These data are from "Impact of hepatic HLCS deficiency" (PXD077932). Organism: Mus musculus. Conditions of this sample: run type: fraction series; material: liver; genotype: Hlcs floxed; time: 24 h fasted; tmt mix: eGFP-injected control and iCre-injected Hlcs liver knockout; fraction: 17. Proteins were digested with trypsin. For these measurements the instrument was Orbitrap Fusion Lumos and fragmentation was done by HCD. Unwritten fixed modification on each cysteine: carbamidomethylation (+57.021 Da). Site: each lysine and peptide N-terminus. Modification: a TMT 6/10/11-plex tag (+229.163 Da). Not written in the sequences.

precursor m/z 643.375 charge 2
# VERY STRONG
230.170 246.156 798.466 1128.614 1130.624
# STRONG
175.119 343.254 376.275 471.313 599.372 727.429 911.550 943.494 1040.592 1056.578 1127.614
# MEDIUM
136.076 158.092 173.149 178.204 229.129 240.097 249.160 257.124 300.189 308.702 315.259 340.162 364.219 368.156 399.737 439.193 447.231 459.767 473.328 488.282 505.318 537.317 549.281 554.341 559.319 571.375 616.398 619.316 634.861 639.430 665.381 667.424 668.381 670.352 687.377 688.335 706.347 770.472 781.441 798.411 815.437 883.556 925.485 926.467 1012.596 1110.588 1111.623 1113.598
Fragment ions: tag ion = 230.17 | y2 = 246.16 | b5 = 798.47 | y8 = 943.49 | y1 = 175.12 | b7 = 1040.59 | b4 = 727.43 | b2 = 471.31 | b6 = 911.55 | b1 = 343.25 | b3 = 599.37 | a1 = 315.26 | y7 = 815.44 | y1-17 = 158.09 | y2-17 = 229.13 | y8-17 = 926.47 | y6 = 687.38 | y5 = 559.32 | a6 = 883.56 | b5-17 = 781.44 | parent-17(2+) = 634.86 | a5 = 770.47 | a7 = 1012.60 | y4 = 488.28 | int QQ = 257.12 | b8 = 1111.62 | a3 = 571.38 | y7-17 = 798.41 | y8-18 = 925.49 | y6-17 = 670.35
ID: LQQQALEAR
Estimated confidence: high, 99%
Next best: none
Formula: C52[13C]4H97N16[15N]O17
Monoisotopic mass: 1284.7353 Da
Cleavages seen: 8 of 8
From protein: Large ribosomal subunit protein mL64 (Gadd45gip1, Q9CR59)
Protein's organism: Mus musculus
Order not fixed by the main ion series: none